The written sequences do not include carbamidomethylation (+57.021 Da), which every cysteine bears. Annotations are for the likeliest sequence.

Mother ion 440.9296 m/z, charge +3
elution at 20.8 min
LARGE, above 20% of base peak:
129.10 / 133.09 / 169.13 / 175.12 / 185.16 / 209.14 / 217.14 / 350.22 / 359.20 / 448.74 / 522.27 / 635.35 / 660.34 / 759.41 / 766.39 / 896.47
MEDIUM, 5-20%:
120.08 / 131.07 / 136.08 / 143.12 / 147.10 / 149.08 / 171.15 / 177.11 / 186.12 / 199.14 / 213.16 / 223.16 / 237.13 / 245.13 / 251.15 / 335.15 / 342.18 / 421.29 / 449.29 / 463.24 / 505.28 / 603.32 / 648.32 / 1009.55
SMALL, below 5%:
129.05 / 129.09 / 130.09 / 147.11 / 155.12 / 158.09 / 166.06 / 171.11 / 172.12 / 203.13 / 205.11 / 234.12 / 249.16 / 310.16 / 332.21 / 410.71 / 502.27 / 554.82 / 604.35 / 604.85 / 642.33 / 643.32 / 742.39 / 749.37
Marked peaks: {"y1": 175.12, "y4": 502.27, "y5": 603.32, "y6": 660.34, "y7": 759.41, "y8": 896.47, "y8^2+": 448.74, "y9": 1009.55, "y9^2+": 505.28, "y10^2+": 554.82, "y11^2+": 604.35, "b2": 213.16, "y1-NH3": 158.09, "y6-H2O": 642.33, "y6-NH3": 643.32, "y7-NH3": 742.39, "a2": 185.16, "internal VLH": 350.22, "internal VVLH": 449.29, "y11^2+ M+1": 604.85}
Candidate: IVVLHVGTNNVR
Estimated confidence: 99%
Modified residues: none
Theoretical neutral mass: 1319.7674 Da
Precursor mass error: -0.3 ppm
Explained intensity: 42%
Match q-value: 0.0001
Protein's organism: Drosophila melanogaster
Observed mass: 1319.767 Da
Likely co-fragmented peptide: IMLYPSR (2+, m/z 440.24): b2 245.13, y3 359.20, y4 522.27, y5 635.35, y6 766.39

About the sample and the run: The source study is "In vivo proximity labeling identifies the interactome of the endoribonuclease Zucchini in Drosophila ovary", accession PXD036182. Species: Drosophila melanogaster. The sample: material: ovary; genotype: transgenic Zucchini-TurboID; treatment: bait: Zucchini-TurboID; extract: streptavidin-enriched biotinylated peptides. Protease used: trypsin. Instrument: Orbitrap Eclipse (fragmentation by HCD).